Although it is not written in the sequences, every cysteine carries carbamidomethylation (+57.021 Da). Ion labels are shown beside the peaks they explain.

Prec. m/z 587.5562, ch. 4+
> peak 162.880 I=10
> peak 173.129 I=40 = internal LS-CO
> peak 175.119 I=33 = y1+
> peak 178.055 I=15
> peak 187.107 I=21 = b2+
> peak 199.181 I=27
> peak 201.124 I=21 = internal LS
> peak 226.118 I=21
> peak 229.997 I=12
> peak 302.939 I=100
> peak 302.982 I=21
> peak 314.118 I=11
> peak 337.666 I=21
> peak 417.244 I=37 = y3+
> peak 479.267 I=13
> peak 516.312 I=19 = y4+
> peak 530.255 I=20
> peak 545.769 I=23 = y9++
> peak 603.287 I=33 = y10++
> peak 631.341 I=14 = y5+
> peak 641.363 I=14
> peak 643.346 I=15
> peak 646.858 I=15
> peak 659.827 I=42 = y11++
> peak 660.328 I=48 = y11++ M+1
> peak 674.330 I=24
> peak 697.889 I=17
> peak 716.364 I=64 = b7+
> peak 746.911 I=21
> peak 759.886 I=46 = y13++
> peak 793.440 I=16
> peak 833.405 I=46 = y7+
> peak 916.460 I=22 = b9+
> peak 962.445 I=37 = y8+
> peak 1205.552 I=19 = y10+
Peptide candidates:
  SVKQASDLSLIDKESDDVLER 0.99
Mods: none | Formula: C98H167N27O39 | Calculated mass: 2346.1914 Da | Mass error: +1.8 ppm | Protein match: Transcription initiation factor TFIID subunit 5 (TAF5, Q15542) | Location: 506-526 | Stretches of unproven order: S1-V2, K3-D7, S15-D16, L19-E20

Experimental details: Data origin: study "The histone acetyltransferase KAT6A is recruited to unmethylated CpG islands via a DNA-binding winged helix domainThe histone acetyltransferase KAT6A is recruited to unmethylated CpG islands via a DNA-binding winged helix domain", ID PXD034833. The sample was taken from Homo sapiens. The digest was prepared with trypsin. Setup: Q Exactive HF, HCD.